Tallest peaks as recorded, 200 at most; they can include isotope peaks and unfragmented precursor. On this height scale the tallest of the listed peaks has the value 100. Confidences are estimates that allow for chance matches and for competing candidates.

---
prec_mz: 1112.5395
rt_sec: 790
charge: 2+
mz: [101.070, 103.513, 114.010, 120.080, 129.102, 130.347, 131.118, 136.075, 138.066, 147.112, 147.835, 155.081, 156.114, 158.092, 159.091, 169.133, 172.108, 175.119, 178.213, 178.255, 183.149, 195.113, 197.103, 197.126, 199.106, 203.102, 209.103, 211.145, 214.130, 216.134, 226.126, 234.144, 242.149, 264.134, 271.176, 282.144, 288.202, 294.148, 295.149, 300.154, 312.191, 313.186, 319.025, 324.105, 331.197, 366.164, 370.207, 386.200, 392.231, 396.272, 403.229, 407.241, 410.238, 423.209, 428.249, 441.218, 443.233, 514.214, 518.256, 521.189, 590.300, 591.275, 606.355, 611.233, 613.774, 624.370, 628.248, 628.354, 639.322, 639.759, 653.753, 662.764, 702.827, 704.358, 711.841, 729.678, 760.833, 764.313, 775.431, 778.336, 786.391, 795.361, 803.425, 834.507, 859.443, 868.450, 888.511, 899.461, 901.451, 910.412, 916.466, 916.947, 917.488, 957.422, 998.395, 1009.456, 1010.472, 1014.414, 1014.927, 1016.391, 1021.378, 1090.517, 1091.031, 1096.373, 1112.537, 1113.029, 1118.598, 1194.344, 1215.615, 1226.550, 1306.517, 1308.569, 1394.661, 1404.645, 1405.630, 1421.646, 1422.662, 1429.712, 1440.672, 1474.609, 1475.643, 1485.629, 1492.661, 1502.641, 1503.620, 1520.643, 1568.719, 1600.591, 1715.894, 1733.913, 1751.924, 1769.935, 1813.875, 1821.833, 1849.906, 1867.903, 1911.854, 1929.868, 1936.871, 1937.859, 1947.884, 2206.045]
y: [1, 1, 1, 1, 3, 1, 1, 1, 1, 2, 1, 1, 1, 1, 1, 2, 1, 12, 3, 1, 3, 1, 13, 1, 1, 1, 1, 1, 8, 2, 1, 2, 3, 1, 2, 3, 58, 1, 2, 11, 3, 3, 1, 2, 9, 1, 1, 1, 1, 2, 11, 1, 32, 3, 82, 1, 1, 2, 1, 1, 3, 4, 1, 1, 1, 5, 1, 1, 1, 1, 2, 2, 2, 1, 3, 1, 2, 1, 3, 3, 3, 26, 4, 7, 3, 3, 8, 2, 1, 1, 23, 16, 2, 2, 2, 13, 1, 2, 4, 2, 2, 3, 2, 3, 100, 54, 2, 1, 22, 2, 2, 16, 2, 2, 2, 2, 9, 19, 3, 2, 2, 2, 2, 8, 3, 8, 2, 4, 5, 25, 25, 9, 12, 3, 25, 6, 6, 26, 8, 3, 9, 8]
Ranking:
1) GRPITMFIPSDVDNYDDIR (confidence 99%)
Modifications: none
Molecular formula: C97H150N26O32S
Theoretical neutral mass: 2223.0630 Da
Error: +0.6 ppm
Observed mass: 2223.064 Da
Peak labels: [(120.080, "F immonium"), (136.075, "Y immonium"), (158.092, "y1-NH3"), (175.119, "y1"), (197.103, "b2-NH3"), (214.130, "b2"), (271.176, "y2-NH3"), (288.202, "y2"), (312.191, "internal-PIT"), (386.200, "y3-NH3"), (403.229, "y3"), (407.241, "b4-NH3"), (443.233, "internal-PITM"), (514.214, "internal-PSDVD"), (518.256, "y4"), (590.300, "internal-PITMF"), (639.322, "b6-NH3"), (775.431, "a7"), (778.336, "y6-NH3"), (786.391, "b7-NH3"), (795.361, "y6"), (803.425, "b7"), (1009.456, "y8"), (1112.537, "prec 2+"), (1113.029, "prec 2+ isotope"), (1215.615, "b11"), (1308.569, "y11"), (1421.646, "y12"), (1429.712, "b13"), (1568.719, "y13"), (1821.833, "b16"), (1936.871, "b17"), (1937.859, "b17 isotope")]

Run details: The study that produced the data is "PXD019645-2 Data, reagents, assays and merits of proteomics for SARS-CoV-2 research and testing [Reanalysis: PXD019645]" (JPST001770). Digestion enzyme: trypsin. Tandem mass spectra were obtained on Orbitrap Fusion Lumos.